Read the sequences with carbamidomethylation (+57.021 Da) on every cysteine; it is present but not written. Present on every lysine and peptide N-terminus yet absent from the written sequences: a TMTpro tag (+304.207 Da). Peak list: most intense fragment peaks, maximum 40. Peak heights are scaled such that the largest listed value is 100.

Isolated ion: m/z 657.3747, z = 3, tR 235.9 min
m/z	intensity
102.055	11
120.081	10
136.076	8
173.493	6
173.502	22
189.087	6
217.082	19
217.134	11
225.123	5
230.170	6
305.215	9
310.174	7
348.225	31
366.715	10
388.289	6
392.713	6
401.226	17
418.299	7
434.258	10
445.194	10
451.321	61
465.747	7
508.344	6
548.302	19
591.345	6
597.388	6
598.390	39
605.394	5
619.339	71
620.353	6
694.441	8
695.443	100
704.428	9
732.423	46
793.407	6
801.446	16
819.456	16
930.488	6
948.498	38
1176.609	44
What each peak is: y1 = 451.321 | y2 = 598.390 | y3 = 695.443 | y3^2 = 348.225 | b1 = 434.258 | b2 = 548.302 | b3 = 619.339 | b4 = 732.423 | b5 = 819.456 | b6 = 948.498 | b8 = 1176.609 | b5-H2O = 801.446 | b6-H2O = 930.488 | a3 = 591.345 | a4 = 704.428 | SE-CO internal = 189.087 | SE internal = 217.082 | SELD internal = 445.194 | Imm-E = 102.055 | Imm-F = 120.081 | whole tag = 305.215
Leading candidate: ENALSELDVPFK
Confidence in the match: secure, 99%
Close rivals: none in contention
Formula: C77[13C]14H146N16[15N]4O27; Intensity explained: 79%; Bonds covered: 10 of 11; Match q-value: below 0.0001; Organism: Mus musculus; Precursor neutral mass: 1969.102 Da; Order taken from the database: L7-D8

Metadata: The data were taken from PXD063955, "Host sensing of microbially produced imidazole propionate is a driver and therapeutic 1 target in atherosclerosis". Sampled organism(s): Mus musculus. Proteolytic enzyme: trypsin. For these measurements the instrument was Orbitrap Fusion and fragmentation was done by HCD.